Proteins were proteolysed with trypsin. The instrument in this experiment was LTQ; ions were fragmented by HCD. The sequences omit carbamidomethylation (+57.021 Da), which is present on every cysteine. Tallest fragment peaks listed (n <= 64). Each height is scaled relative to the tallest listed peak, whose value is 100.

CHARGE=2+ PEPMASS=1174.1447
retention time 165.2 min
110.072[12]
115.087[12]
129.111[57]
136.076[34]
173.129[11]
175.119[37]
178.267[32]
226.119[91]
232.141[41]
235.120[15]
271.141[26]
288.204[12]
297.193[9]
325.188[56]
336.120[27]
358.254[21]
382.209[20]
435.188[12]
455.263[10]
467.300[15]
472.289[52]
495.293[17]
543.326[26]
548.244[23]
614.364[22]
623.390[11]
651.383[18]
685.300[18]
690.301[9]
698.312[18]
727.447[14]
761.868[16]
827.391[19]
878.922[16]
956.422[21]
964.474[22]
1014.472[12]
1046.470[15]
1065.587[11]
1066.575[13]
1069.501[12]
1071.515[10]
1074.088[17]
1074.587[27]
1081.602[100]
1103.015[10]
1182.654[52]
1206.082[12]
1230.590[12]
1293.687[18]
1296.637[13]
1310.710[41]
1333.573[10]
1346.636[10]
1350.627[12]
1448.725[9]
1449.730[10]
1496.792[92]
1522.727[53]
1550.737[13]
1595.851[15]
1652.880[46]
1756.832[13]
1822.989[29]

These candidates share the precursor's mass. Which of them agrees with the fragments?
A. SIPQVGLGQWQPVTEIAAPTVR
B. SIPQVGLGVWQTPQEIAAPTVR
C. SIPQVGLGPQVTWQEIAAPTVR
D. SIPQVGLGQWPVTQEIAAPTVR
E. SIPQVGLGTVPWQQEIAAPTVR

Option B. The b and y ions that match come to 10 for A, 13 for B, 9 for C, 10 for D and 9 for E.

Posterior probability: 99%
Ions assigned:
173.129,a2
175.119,y1
325.188,internal-PQV
382.209,internal-PQVG
455.263,y4-NH3
472.289,y4
495.293,internal-PQVGL
543.326,y5
614.364,y6
727.447,y7
1074.088,y20 2+
1074.587,y20 2+ isotope
1081.602,y10
1182.654,y11
1293.687,y12-NH3
1310.710,y12
1496.792,y13
1595.851,y14
1652.880,y15
1822.989,y17